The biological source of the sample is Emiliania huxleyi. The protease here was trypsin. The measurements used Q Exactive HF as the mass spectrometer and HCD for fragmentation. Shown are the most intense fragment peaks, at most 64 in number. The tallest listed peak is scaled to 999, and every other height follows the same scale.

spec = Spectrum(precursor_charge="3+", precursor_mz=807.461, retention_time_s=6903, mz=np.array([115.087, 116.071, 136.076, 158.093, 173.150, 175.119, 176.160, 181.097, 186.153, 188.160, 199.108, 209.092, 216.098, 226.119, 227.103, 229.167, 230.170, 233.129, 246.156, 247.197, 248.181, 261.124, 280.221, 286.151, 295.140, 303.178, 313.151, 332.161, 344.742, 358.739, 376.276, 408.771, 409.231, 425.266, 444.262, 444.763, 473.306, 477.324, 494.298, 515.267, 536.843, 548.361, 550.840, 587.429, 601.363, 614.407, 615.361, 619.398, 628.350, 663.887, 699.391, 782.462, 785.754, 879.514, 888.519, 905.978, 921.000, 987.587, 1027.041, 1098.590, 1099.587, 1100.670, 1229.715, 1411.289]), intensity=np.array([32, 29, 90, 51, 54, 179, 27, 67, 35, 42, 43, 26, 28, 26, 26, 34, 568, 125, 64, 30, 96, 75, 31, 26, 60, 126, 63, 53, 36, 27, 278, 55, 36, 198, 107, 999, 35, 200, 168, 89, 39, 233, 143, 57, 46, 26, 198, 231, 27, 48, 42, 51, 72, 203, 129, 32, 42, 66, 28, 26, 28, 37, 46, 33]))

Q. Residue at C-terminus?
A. Residue: lysine (K).

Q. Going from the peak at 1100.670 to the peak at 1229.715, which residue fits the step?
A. Here the gap is 129.045, a match for glutamate (E) with its residue mass of 129.043.

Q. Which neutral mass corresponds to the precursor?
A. In daltons, 2419.361, from (m/z − 1.00728) × 3.

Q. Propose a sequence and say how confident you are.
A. (tmt)-K(tmt)EGDVLEPTNPYAATK(tmt)
P(correct): 0.99
Other candidates: none in contention

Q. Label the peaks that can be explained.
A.
y1 +K(tmt)	376.28
y2 +T	477.32
y3 +A	548.36
y4 +A	619.40
y5 +Y	782.46
y6 +P	879.51
b1 +(tmt)-K(tmt)	587.43
b2²⁺ +E	358.74
b4 +GD	888.52
b4²⁺	444.76
b5 +V	987.59
b5²⁺	494.30
b6 +L	1100.67
b6²⁺	550.84
b7 +E	1229.72
b7²⁺	615.36
b8²⁺ +P	663.89
int PT-H2O	181.10
int PT	199.11
int EP-H2O	209.09
int TN	216.10
int EP	227.10
int PY-CO	233.13
int PY	261.12
int PTN-H2O	295.14
int PTN	313.15
int PYA	332.16
Y immonium	136.08
whole tag	230.17

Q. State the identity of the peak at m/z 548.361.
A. The peak at m/z 548.361 is assigned to y3, which represents the last 3 residues (ATK), charge 1+.

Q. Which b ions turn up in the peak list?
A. b1, b2, b4, b5, b6, b7 and b8.

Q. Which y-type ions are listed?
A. y1, y2, y3, y4, y5 and y6.

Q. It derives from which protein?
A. NAD-dependent epimerase/dehydratase domain-containing protein (EHUX00137_LOCUS21521, A0A6V2S3L0), residues 167 to 182 (not unique: other genes encoding it, 6).